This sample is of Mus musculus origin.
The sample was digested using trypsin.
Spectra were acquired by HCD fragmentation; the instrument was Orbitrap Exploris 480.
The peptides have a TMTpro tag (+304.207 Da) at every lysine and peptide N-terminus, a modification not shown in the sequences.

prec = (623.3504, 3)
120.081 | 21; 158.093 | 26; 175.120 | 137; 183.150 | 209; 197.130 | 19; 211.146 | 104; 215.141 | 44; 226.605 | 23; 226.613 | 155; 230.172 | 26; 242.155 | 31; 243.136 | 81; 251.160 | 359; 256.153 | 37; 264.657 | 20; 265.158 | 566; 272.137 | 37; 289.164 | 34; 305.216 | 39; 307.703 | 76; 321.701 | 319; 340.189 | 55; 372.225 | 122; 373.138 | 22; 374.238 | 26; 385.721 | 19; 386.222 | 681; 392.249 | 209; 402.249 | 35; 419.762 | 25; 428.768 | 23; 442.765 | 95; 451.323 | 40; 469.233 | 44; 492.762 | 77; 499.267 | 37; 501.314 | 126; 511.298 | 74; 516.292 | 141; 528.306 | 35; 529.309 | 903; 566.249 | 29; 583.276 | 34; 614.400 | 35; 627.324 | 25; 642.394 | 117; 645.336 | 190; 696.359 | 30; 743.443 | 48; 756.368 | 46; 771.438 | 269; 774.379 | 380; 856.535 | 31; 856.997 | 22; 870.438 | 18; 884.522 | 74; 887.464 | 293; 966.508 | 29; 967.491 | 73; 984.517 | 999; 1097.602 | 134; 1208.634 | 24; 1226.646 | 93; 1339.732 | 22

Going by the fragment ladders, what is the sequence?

The precursor sits at m/z 623.3504 with charge 3+, so the neutral mass is 1867.029 Da.

y series read C-terminus first; origin at water plus a proton (19.018):
y1 175.120: +156.102 = R
y2 289.164: +114.044 = N
y3 402.249: +113.085 = L/I
y4 516.292: +114.043 = N
y5 645.336: +129.044 = E
y6 774.379: +129.043 = E
y7 887.464: +113.085 = L/I
y8 984.517: +97.053 = P
y9 1097.602: +113.085 = L/I
y10 1226.646: +129.044 = E
y11 1339.732: +113.086 = L/I
Step from the final y ion to the whole peptide (MH+): 528.30 = possibly H + S, after taking off the terminal +304.21

b series | from N-terminus | start H+ (1.007):
b1 392.249: +391.242 = S with the terminal +304.21
b2 529.309: +137.060 = H
b3 642.394: +113.085 = L/I
b4 771.438: +129.044 = E
b5 884.522: +113.084 = L/I

The matched sequence, SHLELPLEENLNR, has a theoretical mass of 1867.012 Da. The ladders do not distinguish L from I.

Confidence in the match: confident, 99%
Fragment assignments:
158.09: y1-NH3
175.12: y1
183.15: internal-LP-CO
211.15: internal-LP
215.14: internal-LE-CO
243.14: internal-LE
256.15: b2-H2O++
265.16: b2++
272.14: y2-NH3
289.16: y2
305.22: whole tag
321.70: b3++
340.19: internal-ELP
373.14: internal-EEN
386.22: b4++
392.25: b1
402.25: y3
442.77: b5++
469.23: internal-PLEE
492.76: y8++
499.27: y4-NH3
501.31: a2
511.30: b2-H2O
516.29: y4
529.31: b2
583.28: internal-PLEEN
614.40: a3
627.32: y5-H2O
642.39: b3
645.34: y5
696.36: internal-PLEENL
743.44: a4
756.37: y6-H2O
771.44: b4
774.38: y6
870.44: y7-NH3
884.52: b5
887.46: y7
966.51: y8-H2O
967.49: y8-NH3
984.52: y8
1097.60: y9
1208.63: y10-H2O
1226.65: y10
1339.73: y11